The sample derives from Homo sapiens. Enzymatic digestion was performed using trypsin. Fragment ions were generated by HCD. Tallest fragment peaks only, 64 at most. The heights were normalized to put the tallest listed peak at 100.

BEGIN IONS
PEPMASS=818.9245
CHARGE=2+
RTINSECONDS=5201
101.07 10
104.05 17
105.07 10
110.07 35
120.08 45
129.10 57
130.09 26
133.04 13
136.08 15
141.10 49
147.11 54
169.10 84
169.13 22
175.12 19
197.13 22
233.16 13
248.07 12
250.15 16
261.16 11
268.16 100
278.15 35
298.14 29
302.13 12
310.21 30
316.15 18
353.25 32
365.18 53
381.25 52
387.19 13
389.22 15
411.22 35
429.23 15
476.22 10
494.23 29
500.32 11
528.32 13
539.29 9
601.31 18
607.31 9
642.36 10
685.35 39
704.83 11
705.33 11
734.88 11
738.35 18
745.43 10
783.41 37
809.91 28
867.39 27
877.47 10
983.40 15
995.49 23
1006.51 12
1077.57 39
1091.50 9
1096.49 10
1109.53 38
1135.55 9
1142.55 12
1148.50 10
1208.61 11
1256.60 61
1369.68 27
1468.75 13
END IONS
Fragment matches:
| m/z | ion |
|---|---|
| 147.11 | y1+ |
| 278.15 | y2+ |
| 365.18 | y3+ |
| 494.23 | y4+ |
| 607.31 | y5+ |
| 738.35 | y6+ |
| 867.39 | y7+ |
| 995.49 | y8+ |
| 1109.53 | y9+ |
| 1256.60 | y10+ |
| 1369.68 | y11+ |
| 685.35 | y11++ |
| 1468.75 | y12+ |
| 734.88 | y12++ |
| 783.41 | y13++ |
| 169.10 | b2+ |
| 268.16 | b3+ |
| 381.25 | b4+ |
| 528.32 | b5+ |
| 642.36 | b6+ |
| 129.10 | y1-H2O+ |
| 130.09 | y1-NH3+ |
| 476.22 | y4-H2O+ |
| 250.15 | b3-H2O+ |
| 141.10 | a2+ |
| 353.25 | a4+ |
| 500.32 | a5+ |
| 809.91 | p-H2O++ |
| 169.13 | int PV-CO |
| 197.13 | int PV |
| 233.16 | int LF-CO |
| 261.16 | int LF |
| 310.21 | int PVL |
| 104.05 | imm M |
| 120.08 | imm F |
Leading candidate: APVLFNKEMIESMK
Chance of being right: 0.99
Modified residues: none
Chemical formula: C73H121N17O21S2
Calculated mass: 1635.8364 Da
Precursor mass error: -1.2 ppm
Organism: Homo sapiens